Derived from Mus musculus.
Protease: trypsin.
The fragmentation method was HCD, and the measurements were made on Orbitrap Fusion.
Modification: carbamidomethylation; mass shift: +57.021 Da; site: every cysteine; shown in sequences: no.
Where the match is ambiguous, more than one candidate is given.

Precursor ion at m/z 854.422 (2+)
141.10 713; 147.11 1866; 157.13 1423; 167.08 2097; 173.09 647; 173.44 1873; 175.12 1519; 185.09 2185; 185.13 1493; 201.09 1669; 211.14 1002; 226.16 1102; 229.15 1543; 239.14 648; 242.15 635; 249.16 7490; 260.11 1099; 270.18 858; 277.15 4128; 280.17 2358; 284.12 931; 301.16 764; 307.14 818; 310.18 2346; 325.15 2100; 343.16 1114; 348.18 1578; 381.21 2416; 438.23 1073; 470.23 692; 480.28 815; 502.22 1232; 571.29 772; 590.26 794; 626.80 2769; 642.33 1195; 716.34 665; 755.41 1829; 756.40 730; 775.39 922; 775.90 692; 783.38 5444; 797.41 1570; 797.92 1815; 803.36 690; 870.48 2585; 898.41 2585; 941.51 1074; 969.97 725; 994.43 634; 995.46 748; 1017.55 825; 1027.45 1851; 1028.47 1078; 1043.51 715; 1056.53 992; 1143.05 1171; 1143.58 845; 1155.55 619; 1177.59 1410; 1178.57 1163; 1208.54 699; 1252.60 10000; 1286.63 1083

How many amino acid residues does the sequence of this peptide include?
A total of 15 residues.

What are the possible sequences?
SAPSIPKEN[Deamidated]FSCLTR
How sure: 99%

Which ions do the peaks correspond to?
175.12	y1+
325.15	b4-H2O+
343.16	b4+
438.23	b5-H2O+
470.23	internal PKEN[Deamidated]
571.29	b11-H2O++
626.80	y10++
775.39	y13++
783.38	y6+
898.41	y7+
1027.45	y8+
1155.55	y9+
1252.60	y10+

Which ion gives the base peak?
Peak m/z 1252.60 -> y10+: the last 10 residues (PKENFSCLTR), charge 1+.

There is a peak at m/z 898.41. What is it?
Peak m/z 898.41 -> y7+: the last 7 residues (NFSCLTR), charge 1+.